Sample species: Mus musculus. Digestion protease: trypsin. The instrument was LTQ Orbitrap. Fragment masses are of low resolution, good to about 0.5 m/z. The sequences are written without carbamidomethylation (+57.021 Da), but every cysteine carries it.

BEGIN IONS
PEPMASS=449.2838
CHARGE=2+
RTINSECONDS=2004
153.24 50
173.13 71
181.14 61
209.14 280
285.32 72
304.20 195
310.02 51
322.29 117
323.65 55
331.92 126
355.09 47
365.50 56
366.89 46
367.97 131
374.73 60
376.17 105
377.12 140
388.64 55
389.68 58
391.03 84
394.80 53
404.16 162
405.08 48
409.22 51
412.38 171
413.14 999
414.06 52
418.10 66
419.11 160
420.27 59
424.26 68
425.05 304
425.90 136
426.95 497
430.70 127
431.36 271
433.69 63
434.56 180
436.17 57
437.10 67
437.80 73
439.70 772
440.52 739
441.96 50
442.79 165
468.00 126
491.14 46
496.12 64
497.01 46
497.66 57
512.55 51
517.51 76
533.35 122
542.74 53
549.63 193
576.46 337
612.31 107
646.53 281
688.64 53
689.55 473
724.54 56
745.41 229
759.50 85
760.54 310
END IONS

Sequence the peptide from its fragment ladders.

Taking the precursor at m/z 449.2838 with its charge of 2+, we get a neutral mass of 896.553 Da.

y series, read from the C-terminus, beginning at water plus a proton (19.018):
y? 153.24: +134.22 = a gap (residues unknown)
y? 365.50: +212.26 = tentatively D + P, or L/I + V, order unknown
y? 576.46: +210.96 = tentatively N + P, order unknown
y? 689.55: +113.09 = L/I
y? 760.54: +70.99 = A
What is left from the last y ion to MH+: 137.02 = H

b ladder, starting at 1.007 for a proton, read from the N-terminus:
b2 209.14: +208.13 = tentatively A + H, order unknown
b3 322.29: +113.15 = L/I
b4 419.11: +96.82 = P
b5 533.35: +114.24 = N
b6 646.53: +113.18 = L/I
b7 745.41: +98.88 = V
Remaining mass between the last b ion and MH+ - H2O: 134.14 = a gap (residues unknown)

The steps fix HALPNLV[gap 134.22], where a mass stands for residues that they leave open. Leu and Ile weigh the same, so both are written L.

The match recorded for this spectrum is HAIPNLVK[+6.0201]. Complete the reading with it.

- K[+6.0201]: calculated 134.115, observed 134.22
The peptide's calculated mass is 896.554 Da.

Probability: 99%
Peak labels: 689.55 = y6, 576.46 = y5, 760.54 = y7, 646.53 = b6, 209.14 = b2, 745.41 = b7, 304.20 = b3-18, 419.11 = b4, 533.35 = b5, 322.29 = b3, 181.14 = a2, 420.27 = b4+i, 365.50 = y3, 153.24 = y1